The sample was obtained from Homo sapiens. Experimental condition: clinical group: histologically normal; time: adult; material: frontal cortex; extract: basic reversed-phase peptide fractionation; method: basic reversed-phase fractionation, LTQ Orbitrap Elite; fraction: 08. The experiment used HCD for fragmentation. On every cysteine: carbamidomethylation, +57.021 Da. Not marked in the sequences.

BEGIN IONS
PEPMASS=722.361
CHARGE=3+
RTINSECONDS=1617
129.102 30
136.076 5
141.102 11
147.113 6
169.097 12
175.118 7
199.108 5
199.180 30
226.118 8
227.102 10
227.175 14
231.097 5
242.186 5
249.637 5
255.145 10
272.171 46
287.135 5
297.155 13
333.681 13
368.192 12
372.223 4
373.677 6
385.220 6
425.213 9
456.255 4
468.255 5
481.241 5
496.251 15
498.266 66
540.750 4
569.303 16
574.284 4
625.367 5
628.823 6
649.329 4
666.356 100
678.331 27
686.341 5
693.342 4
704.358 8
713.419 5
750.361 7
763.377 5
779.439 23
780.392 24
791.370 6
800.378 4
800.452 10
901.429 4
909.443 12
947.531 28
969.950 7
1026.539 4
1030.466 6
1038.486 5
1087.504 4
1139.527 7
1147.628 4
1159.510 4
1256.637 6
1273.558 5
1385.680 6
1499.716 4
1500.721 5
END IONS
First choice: ILKDKDSPETEENPAPEPR
Probability correct: 99%
Mods: none; Monoisotopic mass: 2164.0648 Da; Share of listed intensity explained: 65%; Cleavages seen: 12 of 18; Protein's organism: Homo sapiens; Neutral mass: 2164.061 Da
Ions assigned:
175.118 → y1
272.171 → y2
498.266 → y4
249.637 → y4++
569.303 → y5
666.356 → y6
333.681 → y6++
780.392 → y7
909.443 → y8
1038.486 → y9
1139.527 → y10
969.950 → y17++
227.175 → b2
713.419 → b6
800.452 → b7
1026.539 → b9
1256.637 → b11
628.823 → b11++
1385.680 → b12
693.342 → b12++
1499.716 → b13
750.361 → b13++
255.145 → y2-NH3
481.241 → y4-NH3
649.329 → y6-NH3
763.377 → y7-NH3
199.180 → a2
141.102 → int PA-CO
169.097 → int PA
199.108 → int PE-CO
227.102 → int PE
231.097 → int ET
242.186 → int LK
372.223 → int KDK
1500.721 → b13 13C